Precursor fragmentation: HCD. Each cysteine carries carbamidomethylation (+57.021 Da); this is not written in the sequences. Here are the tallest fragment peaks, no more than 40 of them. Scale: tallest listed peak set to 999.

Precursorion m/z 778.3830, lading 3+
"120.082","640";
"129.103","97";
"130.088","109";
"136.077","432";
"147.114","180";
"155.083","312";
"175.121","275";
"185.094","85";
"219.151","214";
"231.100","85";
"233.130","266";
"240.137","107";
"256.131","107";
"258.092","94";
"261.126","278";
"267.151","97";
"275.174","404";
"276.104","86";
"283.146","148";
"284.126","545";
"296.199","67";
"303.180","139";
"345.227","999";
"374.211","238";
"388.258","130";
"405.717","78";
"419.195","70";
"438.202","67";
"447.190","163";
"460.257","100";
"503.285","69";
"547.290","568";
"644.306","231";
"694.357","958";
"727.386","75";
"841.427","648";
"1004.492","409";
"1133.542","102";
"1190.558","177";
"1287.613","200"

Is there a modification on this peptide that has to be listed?
No, none.

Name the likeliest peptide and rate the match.
MGSLLAATTEAPGEYFFSDGIR
Estimated probability: 99%

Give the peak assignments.
120.082 → F immonium
136.077 → Y immonium
155.083 → int PG
175.121 → y(1)
231.100 → int TE
258.092 → b(3)-H2O
276.104 → b(3)
284.126 → int PGE
345.227 → y(3)
447.190 → int PGEY
460.257 → y(4)
547.290 → y(5)
644.306 → y(11)²⁺
694.357 → y(6)
727.386 → b(8)-H2O
841.427 → y(7)
1004.492 → y(8)
1133.542 → y(9)
1190.558 → y(10)
1287.613 → y(11)

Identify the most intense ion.
At m/z 345.227: y(3), corresponding to the last 3 residues (GIR), charge 1+.

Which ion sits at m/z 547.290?
Assignment for m/z 547.290: y(5), i.e. the last 5 residues (SDGIR), charge 1+.